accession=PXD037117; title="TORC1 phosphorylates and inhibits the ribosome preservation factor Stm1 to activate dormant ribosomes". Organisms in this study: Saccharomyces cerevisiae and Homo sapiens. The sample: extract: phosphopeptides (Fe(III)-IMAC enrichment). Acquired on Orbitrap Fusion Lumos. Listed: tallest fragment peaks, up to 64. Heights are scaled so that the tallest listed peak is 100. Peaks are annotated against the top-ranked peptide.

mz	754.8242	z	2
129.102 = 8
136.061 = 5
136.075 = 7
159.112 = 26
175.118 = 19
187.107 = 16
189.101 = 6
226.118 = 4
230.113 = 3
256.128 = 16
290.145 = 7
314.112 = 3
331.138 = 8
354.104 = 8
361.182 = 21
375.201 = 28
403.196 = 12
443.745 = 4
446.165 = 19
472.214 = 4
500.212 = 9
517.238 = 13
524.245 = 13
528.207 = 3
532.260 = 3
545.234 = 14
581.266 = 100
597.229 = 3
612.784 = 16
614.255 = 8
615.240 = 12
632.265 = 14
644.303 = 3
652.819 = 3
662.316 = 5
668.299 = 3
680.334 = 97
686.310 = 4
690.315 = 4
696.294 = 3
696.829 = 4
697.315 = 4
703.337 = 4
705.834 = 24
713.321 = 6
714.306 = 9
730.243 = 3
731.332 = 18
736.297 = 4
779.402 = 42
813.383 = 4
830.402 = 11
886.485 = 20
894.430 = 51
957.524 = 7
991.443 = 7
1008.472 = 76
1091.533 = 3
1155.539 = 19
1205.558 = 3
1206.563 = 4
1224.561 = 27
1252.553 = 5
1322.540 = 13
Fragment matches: 175.118 (y1), 290.145 (y2), 361.182 (y3), 524.245 (y4), 581.266 (y5), 680.334 (y6), 779.402 (y7), 894.430 (y8), 1008.472 (y9), 1155.539 (y10), 1322.540 (y11), 187.107 (b2), 354.104 (b3), 730.243 (b6), 991.443 (y9-NH3), 1224.561 (y11-H3PO4), 612.784 (y11-H3PO4++), 256.128 (b3-H3PO4), 403.196 (b4-H3PO4), 517.238 (b5-H3PO4), 632.265 (b6-H3PO4), 731.332 (b7-H3PO4), 830.402 (b8-H3PO4), 159.112 (a2), 705.834 (prec-H3PO4++), 136.075 (Imm-Y)
Best hit: SVS(ph)FNDVVGYADR [99%]
Formula: C62H94N17O25P; Precursor error: -0.4 ppm; Explained intensity: 73%; Residues the ladder does not order: S1-V2